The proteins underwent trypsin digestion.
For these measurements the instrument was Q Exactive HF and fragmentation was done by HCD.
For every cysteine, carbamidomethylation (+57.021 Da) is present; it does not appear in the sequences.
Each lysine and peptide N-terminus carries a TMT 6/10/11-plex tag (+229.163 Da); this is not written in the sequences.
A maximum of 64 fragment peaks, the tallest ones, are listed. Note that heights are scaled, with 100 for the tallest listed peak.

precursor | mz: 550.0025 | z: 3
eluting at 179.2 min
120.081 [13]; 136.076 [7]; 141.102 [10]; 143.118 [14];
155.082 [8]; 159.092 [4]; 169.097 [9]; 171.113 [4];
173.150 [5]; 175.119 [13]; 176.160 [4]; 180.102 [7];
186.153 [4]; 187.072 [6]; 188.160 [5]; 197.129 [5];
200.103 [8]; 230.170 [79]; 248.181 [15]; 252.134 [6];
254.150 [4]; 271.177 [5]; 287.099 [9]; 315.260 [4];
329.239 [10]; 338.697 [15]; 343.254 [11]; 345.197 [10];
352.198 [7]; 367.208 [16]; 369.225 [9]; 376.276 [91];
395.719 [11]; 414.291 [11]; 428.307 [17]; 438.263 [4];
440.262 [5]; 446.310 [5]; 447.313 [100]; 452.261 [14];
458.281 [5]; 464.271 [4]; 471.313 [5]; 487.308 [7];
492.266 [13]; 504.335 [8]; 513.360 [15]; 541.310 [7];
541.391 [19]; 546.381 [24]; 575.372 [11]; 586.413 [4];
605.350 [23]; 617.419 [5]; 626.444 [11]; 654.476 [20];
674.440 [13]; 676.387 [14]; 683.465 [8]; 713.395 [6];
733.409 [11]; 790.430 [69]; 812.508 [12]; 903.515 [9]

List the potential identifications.
- DFLAGGIAGAVAK, very strong, 99%

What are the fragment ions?
imm(F) (120.08), internal GI-CO (143.12), internal GI (171.11), internal AGA (200.10), cleaved tag (230.17), b1 (345.20), y1 (376.28), y2 (447.31), a2 (464.27), b2 (492.27), y3 (546.38), b3 (605.35), y4 (617.42), y5 (674.44), b4 (676.39), b5 (733.41), b6 (790.43), b7 (903.52)